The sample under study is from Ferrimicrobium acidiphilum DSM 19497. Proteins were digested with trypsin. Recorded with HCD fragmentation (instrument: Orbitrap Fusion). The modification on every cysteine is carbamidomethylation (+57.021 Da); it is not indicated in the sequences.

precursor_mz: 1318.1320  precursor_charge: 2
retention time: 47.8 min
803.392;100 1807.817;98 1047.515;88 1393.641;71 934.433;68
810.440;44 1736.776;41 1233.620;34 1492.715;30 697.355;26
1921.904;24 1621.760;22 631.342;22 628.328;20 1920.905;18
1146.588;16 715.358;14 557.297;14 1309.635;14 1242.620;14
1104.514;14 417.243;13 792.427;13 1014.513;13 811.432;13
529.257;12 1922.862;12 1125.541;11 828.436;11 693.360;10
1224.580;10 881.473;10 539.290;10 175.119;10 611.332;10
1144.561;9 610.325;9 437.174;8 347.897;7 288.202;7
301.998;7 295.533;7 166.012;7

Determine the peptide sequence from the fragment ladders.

With a charge of 2+, the precursor at m/z 1318.1320 amounts to 2634.249 Da as a neutral molecule.

y series, reading in from the C-terminus, initial value water plus a proton (19.018):
y1 175.119: +156.101 = R
y2 288.202: +113.083 = L/I
y3 417.243: +129.041 = E
y5 631.342: +214.099 = perhaps D + V (order unknown)
y7 803.392: +172.050 = perhaps D + G (order unknown)
y8 934.433: +131.041 = M
y9 1047.515: +113.082 = L/I
y10 1146.588: +99.073 = V
y11 1233.620: +87.032 = S
y12 1393.641: +160.021 = C(+57.02)
y13 1492.715: +99.074 = V
y14 1621.760: +129.045 = E
y15 1736.776: +115.016 = D
y16 1807.817: +71.041 = A
y17 1920.905: +113.088 = L/I
From: last y ion; to: whole peptide (MH+); difference: 714.35 = unidentified residues

Here is the b series, read from the N-terminus and starting from a proton (1.007):
b 557.297: +556.290 = unidentified residues
b 628.328: +71.031 = A
b 715.358: +87.030 = S
b 828.436: +113.078 = L/I
b 1014.513: +186.077 = perhaps W, or A + D, or E + G (order unknown)
b 1242.620: +228.107 = perhaps D + L/I, or E + V, or M + P (order unknown)

Combined: <gap 556.290>ASLADEVCSVLM<gap 172.050><gap 214.099>ELR. These steps give only the mass of each gap. L stands for leucine or isoleucine, which have the same mass.

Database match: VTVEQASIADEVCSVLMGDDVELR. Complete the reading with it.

The gap of 556.290 is VTVEQ, calculated 556.286.
The gap of 172.050 is GD, calculated 172.048.
The gap of 214.099 is DV, calculated 214.095.
The peptide's calculated mass is 2634.252 Da.

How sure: confident, 99%
Ion assignments: y1 at 175.119, y2 at 288.202, y3 at 417.243, b5-H2O at 539.290, b5 at 557.297, b6-H2O at 610.325, b6 at 628.328, y5 at 631.342, b7-H2O at 697.355, b7 at 715.358, y7 at 803.392, b8-H2O at 810.440, b8-NH3 at 811.432, b8 at 828.436, b9-H2O at 881.473, y8 at 934.433, b10 at 1014.513, y9 at 1047.515, b11-H2O at 1125.541, y10 at 1146.588, y11 at 1233.620, b12 at 1242.620, p-NH3++ at 1309.635, y12 at 1393.641, y13 at 1492.715, y14 at 1621.760, y15 at 1736.776, y16 at 1807.817, y17 at 1920.905, y17 M+1 at 1921.904